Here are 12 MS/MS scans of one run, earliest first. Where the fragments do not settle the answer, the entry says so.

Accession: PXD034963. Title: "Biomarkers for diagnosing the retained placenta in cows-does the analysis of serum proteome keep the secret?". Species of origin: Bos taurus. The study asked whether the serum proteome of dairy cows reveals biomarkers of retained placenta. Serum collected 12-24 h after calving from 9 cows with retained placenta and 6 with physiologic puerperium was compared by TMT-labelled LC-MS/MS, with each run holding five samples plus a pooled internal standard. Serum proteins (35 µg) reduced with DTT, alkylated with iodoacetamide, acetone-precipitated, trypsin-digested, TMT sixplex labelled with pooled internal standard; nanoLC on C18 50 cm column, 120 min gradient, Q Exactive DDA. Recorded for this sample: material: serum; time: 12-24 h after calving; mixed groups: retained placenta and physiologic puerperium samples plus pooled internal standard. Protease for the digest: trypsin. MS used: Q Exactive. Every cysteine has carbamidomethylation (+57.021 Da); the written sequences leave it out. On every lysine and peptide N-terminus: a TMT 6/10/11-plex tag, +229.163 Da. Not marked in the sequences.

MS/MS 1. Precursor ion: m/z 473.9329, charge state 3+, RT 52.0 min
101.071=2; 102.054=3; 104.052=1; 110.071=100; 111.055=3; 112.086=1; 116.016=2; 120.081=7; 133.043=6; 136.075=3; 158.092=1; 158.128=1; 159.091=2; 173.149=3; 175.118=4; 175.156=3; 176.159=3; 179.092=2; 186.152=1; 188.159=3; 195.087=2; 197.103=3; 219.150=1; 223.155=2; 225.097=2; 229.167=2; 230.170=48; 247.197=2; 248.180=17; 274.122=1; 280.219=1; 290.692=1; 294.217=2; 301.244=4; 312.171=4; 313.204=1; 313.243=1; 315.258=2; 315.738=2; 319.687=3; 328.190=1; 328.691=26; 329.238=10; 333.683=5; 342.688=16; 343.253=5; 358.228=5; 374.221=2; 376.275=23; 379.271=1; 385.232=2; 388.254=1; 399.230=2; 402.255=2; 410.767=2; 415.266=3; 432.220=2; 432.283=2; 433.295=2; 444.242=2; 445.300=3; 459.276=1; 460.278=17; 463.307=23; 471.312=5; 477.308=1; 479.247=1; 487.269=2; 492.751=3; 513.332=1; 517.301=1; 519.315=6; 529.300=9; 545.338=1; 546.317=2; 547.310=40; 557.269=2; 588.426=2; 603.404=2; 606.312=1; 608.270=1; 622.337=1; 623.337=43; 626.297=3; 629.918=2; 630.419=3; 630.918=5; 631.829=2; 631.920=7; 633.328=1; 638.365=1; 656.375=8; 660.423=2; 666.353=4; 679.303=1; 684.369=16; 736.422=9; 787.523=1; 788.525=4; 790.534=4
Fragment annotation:
| m/z | ion |
|---|---|
| 376.275 | y1 |
| 463.307 | y2 |
| 623.337 | y3 |
| 312.171 | y3(2+) |
| 736.422 | y4 |
| 329.238 | b1 |
| 460.278 | b2 |
| 547.310 | b3 |
| 684.369 | b4 |
| 342.688 | b4(2+) |
| 399.230 | b5(2+) |
| 479.247 | b6(2+) |
| 445.300 | y2-H2O |
| 223.155 | y2-H2O(2+) |
| 606.312 | y3-NH3 |
| 529.300 | b3-H2O |
| 666.353 | b4-H2O |
| 333.683 | b4-H2O(2+) |
| 301.244 | a1 |
| 432.283 | a2 |
| 519.315 | a3 |
| 656.375 | a4 |
| 197.103 | internal SH-CO |
| 225.097 | internal SH |
| 274.122 | internal IC |
| 104.052 | imm. M |
| 110.071 | imm. H |
| 133.043 | imm. C(cam) |
| 230.170 | whole tag |
Peptide call: VMSHICSK
Assignment confidence: firm

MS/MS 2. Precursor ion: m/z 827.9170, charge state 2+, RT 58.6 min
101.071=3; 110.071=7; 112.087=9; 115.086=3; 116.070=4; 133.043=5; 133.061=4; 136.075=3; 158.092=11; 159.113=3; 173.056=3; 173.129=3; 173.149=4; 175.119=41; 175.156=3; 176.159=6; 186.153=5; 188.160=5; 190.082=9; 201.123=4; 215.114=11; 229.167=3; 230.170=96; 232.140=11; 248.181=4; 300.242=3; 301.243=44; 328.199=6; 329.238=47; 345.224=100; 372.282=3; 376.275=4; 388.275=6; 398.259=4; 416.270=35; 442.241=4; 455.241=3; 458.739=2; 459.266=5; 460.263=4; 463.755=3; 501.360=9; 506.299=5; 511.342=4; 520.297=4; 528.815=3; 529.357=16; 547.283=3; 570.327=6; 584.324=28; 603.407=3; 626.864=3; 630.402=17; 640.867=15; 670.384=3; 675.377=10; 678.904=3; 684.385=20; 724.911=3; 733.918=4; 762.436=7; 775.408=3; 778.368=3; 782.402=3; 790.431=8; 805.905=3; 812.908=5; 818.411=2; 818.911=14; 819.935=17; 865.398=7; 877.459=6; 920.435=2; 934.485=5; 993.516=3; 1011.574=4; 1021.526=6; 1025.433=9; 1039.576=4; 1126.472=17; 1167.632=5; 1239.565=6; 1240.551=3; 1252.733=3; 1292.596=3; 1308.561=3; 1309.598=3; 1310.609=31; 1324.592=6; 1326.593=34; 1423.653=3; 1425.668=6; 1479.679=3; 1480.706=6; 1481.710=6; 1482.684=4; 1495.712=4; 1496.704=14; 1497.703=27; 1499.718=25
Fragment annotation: none
Peptide call: no reliable match

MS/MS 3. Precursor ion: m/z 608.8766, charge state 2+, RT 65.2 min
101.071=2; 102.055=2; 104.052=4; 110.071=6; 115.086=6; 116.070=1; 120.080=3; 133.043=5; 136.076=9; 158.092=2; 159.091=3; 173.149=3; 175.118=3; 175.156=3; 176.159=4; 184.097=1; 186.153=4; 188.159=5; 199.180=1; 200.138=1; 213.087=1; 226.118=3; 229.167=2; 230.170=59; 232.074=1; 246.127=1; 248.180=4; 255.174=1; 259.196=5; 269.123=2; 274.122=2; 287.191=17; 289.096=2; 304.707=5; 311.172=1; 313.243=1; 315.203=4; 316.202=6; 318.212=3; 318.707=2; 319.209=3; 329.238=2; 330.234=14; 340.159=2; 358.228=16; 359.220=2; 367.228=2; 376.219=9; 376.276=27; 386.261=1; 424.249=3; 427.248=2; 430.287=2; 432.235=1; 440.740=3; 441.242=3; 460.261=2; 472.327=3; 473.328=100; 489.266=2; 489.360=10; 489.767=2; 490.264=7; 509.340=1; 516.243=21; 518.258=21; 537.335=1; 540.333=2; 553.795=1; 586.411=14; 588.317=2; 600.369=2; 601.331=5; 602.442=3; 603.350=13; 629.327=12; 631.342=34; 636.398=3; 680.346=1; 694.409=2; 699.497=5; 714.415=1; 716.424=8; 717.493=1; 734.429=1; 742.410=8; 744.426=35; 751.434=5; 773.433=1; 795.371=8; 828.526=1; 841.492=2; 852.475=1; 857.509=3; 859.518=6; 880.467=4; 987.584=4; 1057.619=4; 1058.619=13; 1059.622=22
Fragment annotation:
| m/z | ion |
|---|---|
| 376.276 | y1 |
| 473.328 | y2 |
| 586.411 | y3 |
| 699.497 | y4 |
| 859.518 | y5 |
| 287.191 | b1 |
| 358.228 | b2 |
| 518.258 | b3 |
| 631.342 | b4 |
| 744.426 | b5 |
| 259.196 | a1 |
| 330.234 | a2 |
| 490.264 | a3 |
| 603.350 | a4 |
| 600.369 | precursor-NH3(2+) |
| 232.074 | internal AC |
| 246.127 | internal CL-CO |
| 274.122 | internal CL |
| 133.043 | imm. C(cam) |
| 230.170 | whole tag |
Peptide call: GACLLPK
Assignment confidence: firm

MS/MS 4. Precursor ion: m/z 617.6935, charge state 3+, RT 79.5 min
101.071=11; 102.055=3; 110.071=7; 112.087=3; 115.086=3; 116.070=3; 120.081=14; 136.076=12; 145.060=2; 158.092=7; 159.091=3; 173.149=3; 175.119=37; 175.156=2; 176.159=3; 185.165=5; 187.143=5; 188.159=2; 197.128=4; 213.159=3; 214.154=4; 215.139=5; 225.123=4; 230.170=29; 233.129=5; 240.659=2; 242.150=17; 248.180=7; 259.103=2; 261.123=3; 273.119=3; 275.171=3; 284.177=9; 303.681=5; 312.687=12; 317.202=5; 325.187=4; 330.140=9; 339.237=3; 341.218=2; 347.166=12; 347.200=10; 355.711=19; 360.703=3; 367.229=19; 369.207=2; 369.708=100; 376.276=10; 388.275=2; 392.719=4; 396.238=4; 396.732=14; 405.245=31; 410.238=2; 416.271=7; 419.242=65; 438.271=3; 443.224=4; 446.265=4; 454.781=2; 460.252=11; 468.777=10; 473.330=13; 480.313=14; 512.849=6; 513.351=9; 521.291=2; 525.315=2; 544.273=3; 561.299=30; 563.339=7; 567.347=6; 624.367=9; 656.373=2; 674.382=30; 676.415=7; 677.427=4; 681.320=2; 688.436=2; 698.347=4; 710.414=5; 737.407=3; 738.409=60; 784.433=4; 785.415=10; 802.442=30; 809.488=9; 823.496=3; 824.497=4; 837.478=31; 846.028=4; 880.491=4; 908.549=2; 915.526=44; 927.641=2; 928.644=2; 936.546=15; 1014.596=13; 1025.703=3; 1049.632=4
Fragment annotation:
| m/z | ion |
|---|---|
| 175.119 | y1 |
| 347.166 | y3 |
| 460.252 | y4 |
| 561.299 | y5 |
| 674.382 | y6 |
| 802.442 | y7 |
| 915.526 | y8 |
| 1014.596 | y9 |
| 367.229 | b1 |
| 480.313 | b2 |
| 240.659 | b2(2+) |
| 567.347 | b3 |
| 284.177 | b3(2+) |
| 624.367 | b4 |
| 312.687 | b4(2+) |
| 738.409 | b5 |
| 369.708 | b5(2+) |
| 837.478 | b6 |
| 419.242 | b6(2+) |
| 936.546 | b7 |
| 468.777 | b7(2+) |
| 1049.632 | b8 |
| 525.315 | b8(2+) |
| 158.092 | y1-NH3 |
| 273.119 | y2-NH3 |
| 330.140 | y3-NH3 |
| 443.224 | y4-NH3 |
| 544.273 | y5-NH3 |
| 656.373 | y6-H2O |
| 784.433 | y7-H2O |
| 785.415 | y7-NH3 |
| 392.719 | y7-H2O(2+) |
| 275.171 | b3-H2O(2+) |
| 303.681 | b4-H2O(2+) |
| 360.703 | b5-H2O(2+) |
| 410.238 | b6-H2O(2+) |
| 339.237 | a1 |
| 710.414 | a5 |
| 809.488 | a6 |
| 908.549 | a7 |
| 145.060 | internal SG |
| 185.165 | internal VL-CO |
| 187.143 | internal LT-CO |
| 197.128 | internal LT-H2O |
| 213.159 | internal VL |
| 214.154 | internal LQ-CO |
| 215.139 | internal LT |
| 242.150 | internal LQ |
| 259.103 | internal SGN |
| 341.218 | internal VLQ |
| 101.071 | imm. Q |
| 110.071 | imm. H |
| 112.087 | imm. R-NH3 |
| 230.170 | whole tag |
Peptide call: HLSGNVVLQLTLGDR
Assignment confidence: firm

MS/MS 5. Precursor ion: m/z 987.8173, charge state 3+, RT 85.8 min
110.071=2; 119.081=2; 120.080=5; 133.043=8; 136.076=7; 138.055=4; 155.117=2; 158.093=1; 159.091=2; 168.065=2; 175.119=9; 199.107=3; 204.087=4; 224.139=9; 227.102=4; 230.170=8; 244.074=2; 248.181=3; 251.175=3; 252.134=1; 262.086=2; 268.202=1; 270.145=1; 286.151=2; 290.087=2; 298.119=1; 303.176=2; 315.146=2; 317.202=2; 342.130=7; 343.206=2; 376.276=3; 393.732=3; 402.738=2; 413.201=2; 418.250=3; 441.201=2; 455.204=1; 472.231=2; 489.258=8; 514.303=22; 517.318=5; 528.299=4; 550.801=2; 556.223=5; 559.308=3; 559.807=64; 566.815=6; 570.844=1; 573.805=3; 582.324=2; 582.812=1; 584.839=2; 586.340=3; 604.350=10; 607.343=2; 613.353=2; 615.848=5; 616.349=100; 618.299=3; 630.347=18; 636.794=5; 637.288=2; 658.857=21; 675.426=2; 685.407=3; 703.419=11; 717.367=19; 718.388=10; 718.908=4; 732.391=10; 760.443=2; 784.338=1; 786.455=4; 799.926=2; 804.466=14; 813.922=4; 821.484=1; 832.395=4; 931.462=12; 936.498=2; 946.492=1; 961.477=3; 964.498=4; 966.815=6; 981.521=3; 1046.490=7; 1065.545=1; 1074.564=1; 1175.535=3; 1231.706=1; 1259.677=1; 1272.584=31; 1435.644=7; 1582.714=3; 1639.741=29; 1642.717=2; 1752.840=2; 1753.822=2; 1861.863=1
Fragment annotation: none
Peptide call: unidentified

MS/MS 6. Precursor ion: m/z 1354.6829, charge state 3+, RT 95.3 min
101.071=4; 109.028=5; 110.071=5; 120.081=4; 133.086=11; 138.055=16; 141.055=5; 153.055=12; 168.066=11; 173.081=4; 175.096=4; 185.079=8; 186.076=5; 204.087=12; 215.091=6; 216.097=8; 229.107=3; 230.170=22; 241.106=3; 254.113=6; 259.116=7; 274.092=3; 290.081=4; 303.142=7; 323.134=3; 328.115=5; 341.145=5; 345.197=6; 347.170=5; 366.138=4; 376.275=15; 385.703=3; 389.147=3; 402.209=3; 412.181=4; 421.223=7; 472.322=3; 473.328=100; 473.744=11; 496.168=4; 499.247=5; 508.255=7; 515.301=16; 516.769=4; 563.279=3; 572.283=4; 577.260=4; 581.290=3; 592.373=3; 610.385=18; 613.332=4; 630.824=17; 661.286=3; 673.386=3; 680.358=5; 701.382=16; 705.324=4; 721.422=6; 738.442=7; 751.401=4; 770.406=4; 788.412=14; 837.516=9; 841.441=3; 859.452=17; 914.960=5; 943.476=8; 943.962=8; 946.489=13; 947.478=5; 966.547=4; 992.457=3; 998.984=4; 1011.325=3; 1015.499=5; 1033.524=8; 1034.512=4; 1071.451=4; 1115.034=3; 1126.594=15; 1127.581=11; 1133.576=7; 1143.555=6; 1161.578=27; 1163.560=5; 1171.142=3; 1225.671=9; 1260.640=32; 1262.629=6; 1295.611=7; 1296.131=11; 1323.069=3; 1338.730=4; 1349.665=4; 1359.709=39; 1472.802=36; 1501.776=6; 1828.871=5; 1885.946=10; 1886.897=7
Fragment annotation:
| m/z | ion |
|---|---|
| 376.275 | y1 |
| 473.328 | y2 |
| 610.385 | y3 |
| 738.442 | y4 |
| 837.516 | y5 |
| 966.547 | y6 |
| 1126.594 | y7 |
| 1225.671 | y8 |
| 613.332 | y8(2+) |
| 1338.730 | y9 |
| 1501.776 | y10 |
| 751.401 | y10(2+) |
| 914.960 | y13(2+) |
| 1885.946 | y14 |
| 943.476 | y14(2+) |
| 1295.611 | y21(2+) |
| 345.197 | b1 |
| 515.301 | b3 |
| 701.382 | b4 |
| 788.412 | b5 |
| 859.452 | b6 |
| 946.489 | b7 |
| 1033.524 | b8 |
| 1161.578 | b9 |
| 1260.640 | b10 |
| 1359.709 | b11 |
| 1472.802 | b12 |
| 592.373 | y3-H2O |
| 721.422 | y4-NH3 |
| 998.984 | y15-NH3(2+) |
| 770.406 | b5-H2O |
| 841.441 | b6-H2O |
| 1015.499 | b8-H2O |
| 1143.555 | b9-H2O |
| 673.386 | a4 |
| 1133.576 | a9 |
| 216.097 | internal SQ |
| 290.081 | internal CE |
| 328.115 | internal PDD |
| 347.170 | internal AFQ |
| 389.147 | internal VCE |
| 577.260 | internal PSSSAF |
| 101.071 | imm. Q |
| 110.071 | imm. H |
| 120.081 | imm. F |
| 230.170 | whole tag |
Peptide call: DGLWSASSQVVLPSSSAFQGPDDYLVCEVQHPK
Assignment confidence: firm

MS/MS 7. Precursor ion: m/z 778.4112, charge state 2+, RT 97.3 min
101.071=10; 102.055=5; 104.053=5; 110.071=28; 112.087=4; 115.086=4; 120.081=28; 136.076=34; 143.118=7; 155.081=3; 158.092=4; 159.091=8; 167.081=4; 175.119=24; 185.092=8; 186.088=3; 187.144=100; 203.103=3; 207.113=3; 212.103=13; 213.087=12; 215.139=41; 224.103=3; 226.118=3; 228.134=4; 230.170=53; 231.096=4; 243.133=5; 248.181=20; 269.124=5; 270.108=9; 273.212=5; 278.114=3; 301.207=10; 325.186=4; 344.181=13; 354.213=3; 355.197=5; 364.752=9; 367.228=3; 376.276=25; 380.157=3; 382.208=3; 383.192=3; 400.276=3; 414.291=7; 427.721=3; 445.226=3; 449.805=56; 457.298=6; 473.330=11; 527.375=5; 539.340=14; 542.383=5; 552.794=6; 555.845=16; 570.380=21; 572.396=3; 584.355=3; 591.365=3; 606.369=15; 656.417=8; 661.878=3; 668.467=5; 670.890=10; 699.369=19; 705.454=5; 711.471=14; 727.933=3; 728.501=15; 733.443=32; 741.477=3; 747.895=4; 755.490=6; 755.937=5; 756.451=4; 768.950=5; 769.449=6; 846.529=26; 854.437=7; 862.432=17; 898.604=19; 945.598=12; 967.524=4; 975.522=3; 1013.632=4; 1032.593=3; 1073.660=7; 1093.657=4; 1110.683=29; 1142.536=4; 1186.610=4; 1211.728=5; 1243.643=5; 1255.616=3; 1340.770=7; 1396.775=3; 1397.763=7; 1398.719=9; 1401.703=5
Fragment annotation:
| m/z | ion |
|---|---|
| 175.119 | y1 |
| 1142.536 | y9 |
| 1255.616 | y10 |
| 301.207 | b1 |
| 414.291 | b2 |
| 527.375 | b3 |
| 656.417 | b4 |
| 755.490 | b5 |
| 1032.593 | b7 |
| 158.092 | y1-NH3 |
| 273.212 | a1 |
| 102.055 | imm. E |
| 104.053 | imm. M |
| 112.087 | imm. R-NH3 |
| 136.076 | imm. Y |
| 230.170 | whole tag |
Peptide call: ALLEVYNMMSR
Assignment confidence: good

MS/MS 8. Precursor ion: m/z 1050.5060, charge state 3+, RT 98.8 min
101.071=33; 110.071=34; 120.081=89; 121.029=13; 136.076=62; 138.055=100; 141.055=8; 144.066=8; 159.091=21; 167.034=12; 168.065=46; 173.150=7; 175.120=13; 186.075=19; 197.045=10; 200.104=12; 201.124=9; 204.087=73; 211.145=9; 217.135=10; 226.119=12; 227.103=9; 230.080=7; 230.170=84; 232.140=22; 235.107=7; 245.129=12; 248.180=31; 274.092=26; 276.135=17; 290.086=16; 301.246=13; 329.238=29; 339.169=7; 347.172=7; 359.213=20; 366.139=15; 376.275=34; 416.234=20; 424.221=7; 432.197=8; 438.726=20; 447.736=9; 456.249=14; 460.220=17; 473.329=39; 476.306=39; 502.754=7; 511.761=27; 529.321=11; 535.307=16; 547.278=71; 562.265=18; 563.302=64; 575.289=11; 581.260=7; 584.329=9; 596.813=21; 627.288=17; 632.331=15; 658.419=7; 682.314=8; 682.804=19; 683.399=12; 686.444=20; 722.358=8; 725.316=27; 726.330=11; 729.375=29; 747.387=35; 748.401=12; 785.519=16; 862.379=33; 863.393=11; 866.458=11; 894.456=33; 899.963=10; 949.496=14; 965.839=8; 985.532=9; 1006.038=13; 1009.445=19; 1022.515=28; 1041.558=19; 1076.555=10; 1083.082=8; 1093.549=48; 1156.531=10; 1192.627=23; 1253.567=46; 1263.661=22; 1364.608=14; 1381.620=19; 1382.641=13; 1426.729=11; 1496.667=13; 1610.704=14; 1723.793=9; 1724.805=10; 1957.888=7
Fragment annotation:
| m/z | ion |
|---|---|
| 175.120 | y1 |
| 232.140 | y2 |
| 562.265 | y5 |
| 725.316 | y6 |
| 862.379 | y7 |
| 1009.445 | y8 |
| 1156.531 | y9 |
| 1253.567 | y10 |
| 627.288 | y10(2+) |
| 1381.620 | y11 |
| 1496.667 | y12 |
| 1610.704 | y13 |
| 1723.793 | y14 |
| 1957.888 | y16 |
| 359.213 | b1 |
| 416.234 | b2 |
| 563.302 | b3 |
| 747.387 | b5 |
| 894.456 | b6 |
| 1022.515 | b7 |
| 1093.549 | b8 |
| 1192.627 | b9 |
| 1263.661 | b10 |
| 1426.729 | b11 |
| 1364.608 | y11-NH3 |
| 682.314 | y11-H2O(2+) |
| 682.804 | y11-NH3(2+) |
| 729.375 | b5-H2O |
| 535.307 | a3 |
| 866.458 | a6 |
| 347.172 | internal FQA |
| 460.220 | internal PSFQ |
| 101.071 | imm. Q |
| 110.071 | imm. H |
| 120.081 | imm. F |
| 136.076 | imm. Y |
| 230.170 | whole tag |
| 1724.805 | y14 M+1 |
Peptide call: EGFPSFQAVAYLNDQPFFHYNSEGR
Assignment confidence: firm

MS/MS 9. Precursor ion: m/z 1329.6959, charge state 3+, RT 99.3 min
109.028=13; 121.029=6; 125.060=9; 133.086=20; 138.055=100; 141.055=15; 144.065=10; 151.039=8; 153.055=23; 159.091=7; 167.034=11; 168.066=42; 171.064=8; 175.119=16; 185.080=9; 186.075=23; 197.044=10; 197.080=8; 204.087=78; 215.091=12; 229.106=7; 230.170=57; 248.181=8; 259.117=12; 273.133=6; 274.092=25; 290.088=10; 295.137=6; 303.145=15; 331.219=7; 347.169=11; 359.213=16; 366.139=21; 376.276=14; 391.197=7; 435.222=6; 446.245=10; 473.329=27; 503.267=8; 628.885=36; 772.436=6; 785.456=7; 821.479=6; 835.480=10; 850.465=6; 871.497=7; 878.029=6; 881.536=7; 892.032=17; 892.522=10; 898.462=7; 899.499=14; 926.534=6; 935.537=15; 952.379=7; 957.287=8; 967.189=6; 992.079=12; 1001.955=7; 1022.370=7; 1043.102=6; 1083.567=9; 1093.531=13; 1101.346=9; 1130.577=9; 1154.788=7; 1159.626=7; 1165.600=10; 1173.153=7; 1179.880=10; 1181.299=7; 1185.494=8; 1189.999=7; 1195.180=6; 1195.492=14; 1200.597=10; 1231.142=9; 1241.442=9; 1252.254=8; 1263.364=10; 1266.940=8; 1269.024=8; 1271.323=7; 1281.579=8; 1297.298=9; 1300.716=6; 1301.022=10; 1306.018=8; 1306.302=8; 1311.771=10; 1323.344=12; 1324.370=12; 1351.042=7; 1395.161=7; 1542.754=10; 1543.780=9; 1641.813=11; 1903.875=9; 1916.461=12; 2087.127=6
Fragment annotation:
| m/z | ion |
|---|---|
| 175.119 | y1 |
| 850.465 | y7 |
| 1165.600 | y10 |
| 359.213 | b1 |
| 446.245 | b2 |
| 503.267 | b3 |
| 899.499 | b7 |
| 628.885 | b8(2+) |
| 835.480 | b12(2+) |
| 935.537 | b14(2+) |
| 992.079 | b15(2+) |
| 1173.153 | b18(2+) |
| 926.534 | b14-H2O(2+) |
| 331.219 | a1 |
| 159.091 | imm. W |
| 230.170 | whole tag |
Peptide call: ESGPSLVKPSQTLSLTCTVSGFSLSDYAVGWVR
Assignment confidence: good

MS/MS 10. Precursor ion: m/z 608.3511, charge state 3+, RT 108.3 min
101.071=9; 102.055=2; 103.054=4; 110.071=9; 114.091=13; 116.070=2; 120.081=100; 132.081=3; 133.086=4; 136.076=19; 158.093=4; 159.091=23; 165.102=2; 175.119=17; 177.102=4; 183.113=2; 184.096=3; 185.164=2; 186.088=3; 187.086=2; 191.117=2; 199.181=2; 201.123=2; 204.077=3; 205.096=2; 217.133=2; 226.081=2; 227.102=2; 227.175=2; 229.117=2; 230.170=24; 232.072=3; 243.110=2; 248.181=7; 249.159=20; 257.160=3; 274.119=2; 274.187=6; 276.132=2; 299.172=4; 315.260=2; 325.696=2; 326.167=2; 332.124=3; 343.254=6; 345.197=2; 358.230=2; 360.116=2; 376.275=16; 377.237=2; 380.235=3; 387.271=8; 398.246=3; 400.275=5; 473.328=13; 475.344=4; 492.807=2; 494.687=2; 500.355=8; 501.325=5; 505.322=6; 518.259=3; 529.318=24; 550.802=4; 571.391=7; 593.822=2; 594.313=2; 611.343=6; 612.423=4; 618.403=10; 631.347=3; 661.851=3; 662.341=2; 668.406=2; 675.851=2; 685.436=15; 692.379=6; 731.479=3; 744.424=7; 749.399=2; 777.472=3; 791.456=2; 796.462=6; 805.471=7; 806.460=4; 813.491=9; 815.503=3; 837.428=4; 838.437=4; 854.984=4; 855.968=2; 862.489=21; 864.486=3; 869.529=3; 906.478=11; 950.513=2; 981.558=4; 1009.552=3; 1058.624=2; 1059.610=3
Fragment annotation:
| m/z | ion |
|---|---|
| 376.275 | y1 |
| 505.322 | y2 |
| 618.403 | y3 |
| 731.479 | y4 |
| 400.275 | b2 |
| 529.318 | b3 |
| 692.379 | b4 |
| 791.456 | b5 |
| 906.478 | b6 |
| 501.325 | a3 |
| 102.055 | imm. E |
| 136.076 | imm. Y |
| 159.091 | imm. W |
| 230.170 | whole tag |
Peptide call: VAEYVDWILEK
Assignment confidence: firm

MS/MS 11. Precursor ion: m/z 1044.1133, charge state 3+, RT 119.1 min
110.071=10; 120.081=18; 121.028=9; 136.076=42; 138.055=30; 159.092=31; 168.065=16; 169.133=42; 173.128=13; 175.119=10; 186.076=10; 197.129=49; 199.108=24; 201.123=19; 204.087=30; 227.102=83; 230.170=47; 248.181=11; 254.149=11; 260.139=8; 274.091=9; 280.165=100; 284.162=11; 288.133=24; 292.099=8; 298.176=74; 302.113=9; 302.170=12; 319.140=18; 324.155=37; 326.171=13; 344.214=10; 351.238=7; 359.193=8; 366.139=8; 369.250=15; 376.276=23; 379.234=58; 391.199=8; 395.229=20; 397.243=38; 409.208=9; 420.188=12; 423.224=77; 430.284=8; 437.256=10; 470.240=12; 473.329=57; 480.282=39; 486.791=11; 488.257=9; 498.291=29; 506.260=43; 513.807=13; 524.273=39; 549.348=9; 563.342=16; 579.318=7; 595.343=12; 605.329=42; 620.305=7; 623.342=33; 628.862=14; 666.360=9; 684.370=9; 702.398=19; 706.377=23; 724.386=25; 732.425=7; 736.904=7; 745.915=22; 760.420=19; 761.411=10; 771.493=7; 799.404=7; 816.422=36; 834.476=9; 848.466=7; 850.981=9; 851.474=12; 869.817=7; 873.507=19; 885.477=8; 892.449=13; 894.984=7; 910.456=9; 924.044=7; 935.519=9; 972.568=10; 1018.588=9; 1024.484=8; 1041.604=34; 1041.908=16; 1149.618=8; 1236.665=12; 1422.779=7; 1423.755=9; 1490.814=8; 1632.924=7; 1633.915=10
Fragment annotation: none
Peptide call: none found

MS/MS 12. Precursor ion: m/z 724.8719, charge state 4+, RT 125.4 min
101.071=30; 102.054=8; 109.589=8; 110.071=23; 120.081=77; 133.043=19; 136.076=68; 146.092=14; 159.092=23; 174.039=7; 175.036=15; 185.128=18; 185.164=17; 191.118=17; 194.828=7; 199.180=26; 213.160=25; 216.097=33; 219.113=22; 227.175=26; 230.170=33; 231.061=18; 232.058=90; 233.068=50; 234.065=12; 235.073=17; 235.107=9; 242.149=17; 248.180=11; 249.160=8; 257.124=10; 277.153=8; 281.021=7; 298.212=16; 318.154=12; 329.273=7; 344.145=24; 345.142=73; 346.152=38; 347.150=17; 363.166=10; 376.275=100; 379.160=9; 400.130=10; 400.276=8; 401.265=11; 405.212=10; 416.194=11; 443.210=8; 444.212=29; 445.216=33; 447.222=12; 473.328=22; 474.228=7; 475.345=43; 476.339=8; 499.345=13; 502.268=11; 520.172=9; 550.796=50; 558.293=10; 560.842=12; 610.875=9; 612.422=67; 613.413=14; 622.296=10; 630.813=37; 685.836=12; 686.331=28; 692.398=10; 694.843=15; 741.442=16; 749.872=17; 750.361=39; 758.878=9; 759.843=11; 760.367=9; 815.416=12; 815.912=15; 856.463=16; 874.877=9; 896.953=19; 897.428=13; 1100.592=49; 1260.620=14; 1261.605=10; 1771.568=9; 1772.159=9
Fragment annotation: none
Peptide call: not identified